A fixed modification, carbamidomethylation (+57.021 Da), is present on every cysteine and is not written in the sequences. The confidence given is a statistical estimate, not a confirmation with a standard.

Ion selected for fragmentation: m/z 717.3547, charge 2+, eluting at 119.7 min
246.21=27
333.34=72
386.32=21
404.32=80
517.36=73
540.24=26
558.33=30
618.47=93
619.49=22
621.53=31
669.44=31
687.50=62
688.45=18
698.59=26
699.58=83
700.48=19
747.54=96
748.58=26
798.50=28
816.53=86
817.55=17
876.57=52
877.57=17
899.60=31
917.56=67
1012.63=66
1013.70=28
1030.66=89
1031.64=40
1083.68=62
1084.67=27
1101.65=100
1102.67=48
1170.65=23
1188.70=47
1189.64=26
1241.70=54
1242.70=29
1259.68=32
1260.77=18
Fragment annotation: none
Putative peptide: no peptide assigned
Measured neutral mass: 1432.695 Da

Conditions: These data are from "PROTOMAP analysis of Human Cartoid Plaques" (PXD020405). The sample was taken from Homo sapiens. Recorded for this sample: material: carotid atherosclerotic plaque tissue; clinical group: carotid atherosclerosis; method: SDS-PAGE in-gel tryptic digest, label-free LC-MS/MS; fraction: gel band 14. Enzymatic digestion was performed using trypsin. Fragmentation method: CID. The fragment scans are low resolution (about ±0.5 m/z).